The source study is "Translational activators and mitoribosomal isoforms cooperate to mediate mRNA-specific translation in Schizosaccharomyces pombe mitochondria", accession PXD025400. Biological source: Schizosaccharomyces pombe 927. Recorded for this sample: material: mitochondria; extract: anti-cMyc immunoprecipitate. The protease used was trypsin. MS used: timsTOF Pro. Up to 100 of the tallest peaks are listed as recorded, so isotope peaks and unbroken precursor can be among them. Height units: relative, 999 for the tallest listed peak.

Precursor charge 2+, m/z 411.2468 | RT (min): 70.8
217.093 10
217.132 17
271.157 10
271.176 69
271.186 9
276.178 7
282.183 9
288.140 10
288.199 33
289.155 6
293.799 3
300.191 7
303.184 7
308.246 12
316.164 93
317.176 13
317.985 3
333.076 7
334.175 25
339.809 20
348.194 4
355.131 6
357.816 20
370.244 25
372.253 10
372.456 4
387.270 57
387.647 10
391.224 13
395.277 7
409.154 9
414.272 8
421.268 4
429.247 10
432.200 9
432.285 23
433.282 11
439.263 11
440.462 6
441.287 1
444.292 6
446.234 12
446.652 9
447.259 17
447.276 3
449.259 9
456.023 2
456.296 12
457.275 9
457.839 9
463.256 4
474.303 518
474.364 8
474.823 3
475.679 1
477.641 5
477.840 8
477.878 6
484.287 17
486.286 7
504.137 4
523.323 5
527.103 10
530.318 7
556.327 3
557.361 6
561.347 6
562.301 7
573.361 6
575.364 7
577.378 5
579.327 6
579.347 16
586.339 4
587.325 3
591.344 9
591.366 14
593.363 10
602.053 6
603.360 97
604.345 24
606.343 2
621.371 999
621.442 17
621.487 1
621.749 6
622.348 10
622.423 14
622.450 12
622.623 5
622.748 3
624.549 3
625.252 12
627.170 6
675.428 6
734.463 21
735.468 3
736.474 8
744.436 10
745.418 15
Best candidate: SLFSVLR, 0.99
Modifications: none
Calculated mass: 820.4807 Da
Precursor mass error: -2.0 ppm
Backbone bonds with an ion: 5 of 6
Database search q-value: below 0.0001
Protein: Probable proline dehydrogenase, mitochondrial (SPCC70.03c, O74524)
Location: 55-61
Neutral mass: 820.479 Da
Stretches of unproven order: L6-R7
Peak labels: y2-NH3 at 271.176 | int. SVL-H2O at 282.183 | y2 at 288.199 | int. SVL at 300.191 | int. FSV-H2O at 316.164 | int. FSV at 334.175 | b3 at 348.194 | y3-NH3 at 370.244 | y3 at 387.270 | int. LFSV at 447.259 | y4-H2O at 456.296 | y4-NH3 at 457.275 | y4 at 474.303 | y5-H2O at 603.360 | y5-NH3 at 604.345 | y5 at 621.371 | y6 at 734.463 | y6 M+1 at 735.468